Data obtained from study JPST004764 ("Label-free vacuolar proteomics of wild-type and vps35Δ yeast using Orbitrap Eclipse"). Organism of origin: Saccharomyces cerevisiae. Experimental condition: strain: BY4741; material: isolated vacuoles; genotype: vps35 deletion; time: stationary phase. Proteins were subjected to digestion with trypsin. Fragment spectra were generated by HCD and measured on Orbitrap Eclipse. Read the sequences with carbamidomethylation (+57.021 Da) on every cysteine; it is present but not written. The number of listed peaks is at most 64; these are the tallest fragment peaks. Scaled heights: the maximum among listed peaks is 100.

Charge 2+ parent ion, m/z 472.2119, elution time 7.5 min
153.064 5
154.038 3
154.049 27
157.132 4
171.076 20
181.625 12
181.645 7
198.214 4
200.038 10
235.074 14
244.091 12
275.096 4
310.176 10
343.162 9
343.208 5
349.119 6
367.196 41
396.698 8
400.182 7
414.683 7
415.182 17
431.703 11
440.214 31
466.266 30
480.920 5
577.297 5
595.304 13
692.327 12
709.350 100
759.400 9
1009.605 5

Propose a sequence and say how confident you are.
SM[+15.9949]NEVGYK
Probability correct: 0.99

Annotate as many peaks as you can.
171.076 [b2-CH4SO]; 235.074 [b2]; 244.091 [int NE]; 310.176 [y2]; 343.162 [int NEV]; 349.119 [b3]; 367.196 [y3]; 400.182 [int NEVG]; 440.214 [parent-CH4SO^2]; 466.266 [y4]; 577.297 [y5-H2O]; 595.304 [y5]; 692.327 [y6-NH3]; 709.350 [y6]

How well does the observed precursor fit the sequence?
Computed m/z 472.2131, giving -2.6 ppm error.

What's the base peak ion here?
That's y6 at m/z 709.350, in other words the last 6 residues (NEVGYK), charge 1+.

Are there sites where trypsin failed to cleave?
Zero missed sites.